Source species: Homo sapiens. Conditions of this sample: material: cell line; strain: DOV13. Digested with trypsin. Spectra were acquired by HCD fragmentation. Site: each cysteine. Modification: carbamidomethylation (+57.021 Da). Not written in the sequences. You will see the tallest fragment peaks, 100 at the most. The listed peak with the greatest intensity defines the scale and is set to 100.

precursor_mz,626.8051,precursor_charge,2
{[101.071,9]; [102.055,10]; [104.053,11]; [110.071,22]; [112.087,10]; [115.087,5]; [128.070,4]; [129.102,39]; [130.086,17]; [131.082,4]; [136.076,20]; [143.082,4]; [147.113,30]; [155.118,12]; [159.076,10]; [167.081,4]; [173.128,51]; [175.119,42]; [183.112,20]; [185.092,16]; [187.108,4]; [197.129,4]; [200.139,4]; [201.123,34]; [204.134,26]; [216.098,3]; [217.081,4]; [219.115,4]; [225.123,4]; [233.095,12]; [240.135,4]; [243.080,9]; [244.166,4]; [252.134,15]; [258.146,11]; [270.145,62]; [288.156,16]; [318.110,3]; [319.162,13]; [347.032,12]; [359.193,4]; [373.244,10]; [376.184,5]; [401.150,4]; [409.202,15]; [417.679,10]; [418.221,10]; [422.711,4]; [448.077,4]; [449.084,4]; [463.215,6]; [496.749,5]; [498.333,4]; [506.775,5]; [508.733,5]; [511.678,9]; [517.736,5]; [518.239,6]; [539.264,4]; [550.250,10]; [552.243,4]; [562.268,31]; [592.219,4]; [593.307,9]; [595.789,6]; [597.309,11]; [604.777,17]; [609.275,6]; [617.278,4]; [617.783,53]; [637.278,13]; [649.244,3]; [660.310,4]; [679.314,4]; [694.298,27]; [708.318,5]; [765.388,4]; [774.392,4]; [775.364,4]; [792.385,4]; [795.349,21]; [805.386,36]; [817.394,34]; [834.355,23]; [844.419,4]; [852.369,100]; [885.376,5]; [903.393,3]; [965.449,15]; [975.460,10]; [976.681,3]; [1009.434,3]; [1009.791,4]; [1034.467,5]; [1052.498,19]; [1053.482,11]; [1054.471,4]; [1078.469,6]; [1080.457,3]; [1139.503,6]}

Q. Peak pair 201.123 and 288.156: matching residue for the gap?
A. Here the gap is 87.033, a match for serine (S) with its residue mass of 87.032.

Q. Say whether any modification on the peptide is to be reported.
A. Modified: yes (deamidation on N12).

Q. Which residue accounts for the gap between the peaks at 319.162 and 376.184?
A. Subtraction gives 57.022, which matches the residue mass of glycine (G) (57.021).

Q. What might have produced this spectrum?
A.
#1 LSSLGTGSSSGN(deam)GK (confident, 99%)

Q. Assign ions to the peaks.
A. y1-H2O 129.102, y1-NH3 130.086, int. GT-CO 131.082, y1 147.113, int. GT 159.076, a2 173.128, b2-H2O 183.112, y2-NH3 187.108, b2 201.123, y2 204.134, int. GTG 216.098, int. SLG-H2O 240.135, int. SLG 258.146, b3-H2O 270.145, b3 288.156, y3 319.162, int. SLGT 359.193, y4 376.184, y10-H2O²⁺ 417.679, y5 463.215, y12-H2O²⁺ 517.736, y12-NH3²⁺ 518.239, y6 550.250, y7 637.278, y8 694.298, y9 795.349, y10-H2O 834.355, y10 852.369, y11 965.449, y12-H2O 1034.467

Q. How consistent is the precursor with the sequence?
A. The deviation from the calculated m/z of 626.8044 is +1.1 ppm.